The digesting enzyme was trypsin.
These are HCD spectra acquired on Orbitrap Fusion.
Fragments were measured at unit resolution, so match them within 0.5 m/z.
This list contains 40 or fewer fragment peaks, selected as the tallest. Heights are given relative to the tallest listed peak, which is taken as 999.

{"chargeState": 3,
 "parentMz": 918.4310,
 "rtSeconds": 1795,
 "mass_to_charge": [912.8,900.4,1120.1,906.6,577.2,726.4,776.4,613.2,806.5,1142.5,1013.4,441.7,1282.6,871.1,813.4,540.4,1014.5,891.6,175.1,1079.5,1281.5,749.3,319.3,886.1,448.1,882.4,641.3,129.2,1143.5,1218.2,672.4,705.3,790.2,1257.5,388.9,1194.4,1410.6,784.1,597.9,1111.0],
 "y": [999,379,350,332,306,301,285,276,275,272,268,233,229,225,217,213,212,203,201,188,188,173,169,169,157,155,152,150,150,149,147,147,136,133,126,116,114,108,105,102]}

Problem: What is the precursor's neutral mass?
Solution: With 1.00728 as the proton mass, (m/z − 1.00728) × 3 = 2752.271 Da.

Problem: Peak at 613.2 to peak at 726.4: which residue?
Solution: Subtraction gives 113.2, which matches the residue mass of leucine or isoleucine (L/I) (113.1).

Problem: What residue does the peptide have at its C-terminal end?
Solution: Arginine (R)

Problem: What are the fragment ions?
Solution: y1 at 175.1 | y3 at 319.3 | y4 at 448.1 | y5 at 577.2 | y6 at 705.3 | y7 at 776.4 | y7++ at 388.9 | y10 at 1079.5 | y10++ at 540.4 | y11 at 1194.4 | y11++ at 597.9 | y12 at 1281.5 | y12++ at 641.3 | y13 at 1410.6 | y14++ at 749.3 | y15++ at 806.5 | y16++ at 871.1 | b6 at 613.2 | b7 at 726.4 | b8 at 813.4 | b9 at 900.4 | b10 at 1013.4 | b11 at 1142.5 | b13++ at 672.4 | b23++ at 1218.2 | b9-H2O at 882.4 | p-H2O+++ at 912.8 | b11 M+1 at 1143.5

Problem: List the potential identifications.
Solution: {"RASQGLLSSIENSESDSSEAKEEGSR": "99%"}